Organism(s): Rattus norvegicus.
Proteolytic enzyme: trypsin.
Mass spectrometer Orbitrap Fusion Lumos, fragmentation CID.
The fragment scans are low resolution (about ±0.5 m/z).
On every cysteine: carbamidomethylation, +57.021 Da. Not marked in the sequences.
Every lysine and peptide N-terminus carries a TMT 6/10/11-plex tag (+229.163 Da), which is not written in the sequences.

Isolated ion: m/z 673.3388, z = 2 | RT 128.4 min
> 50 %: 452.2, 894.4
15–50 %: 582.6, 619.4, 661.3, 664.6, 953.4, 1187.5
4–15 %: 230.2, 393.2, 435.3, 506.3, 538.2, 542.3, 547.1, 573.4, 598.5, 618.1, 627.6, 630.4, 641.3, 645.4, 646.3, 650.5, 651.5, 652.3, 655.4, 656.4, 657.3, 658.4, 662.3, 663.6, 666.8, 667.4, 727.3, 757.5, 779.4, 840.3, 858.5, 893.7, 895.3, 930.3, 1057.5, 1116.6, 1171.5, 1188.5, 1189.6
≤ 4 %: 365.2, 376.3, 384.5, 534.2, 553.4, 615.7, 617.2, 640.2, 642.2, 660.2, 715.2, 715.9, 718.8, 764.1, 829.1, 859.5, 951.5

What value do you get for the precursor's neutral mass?
1344.663 Da, where the mass equals 2 times (m/z − 1.00728).

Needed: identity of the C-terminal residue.
Arginine, written R.

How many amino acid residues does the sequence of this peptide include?
The peptide has 8 residues.

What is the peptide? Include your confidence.
* YLLCDYNR [99%]

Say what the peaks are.
452.2 = y3, 727.3 = y5, 840.3 = y6, 953.4 = y7, 393.2 = b1, 506.3 = b2, 619.4 = b3, 779.4 = b4, 894.4 = b5, 1057.5 = b6, 1171.5 = b7, 365.2 = a1, 664.6 = precursor-H2O++, 895.3 = b5 isotope

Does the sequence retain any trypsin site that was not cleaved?
None present.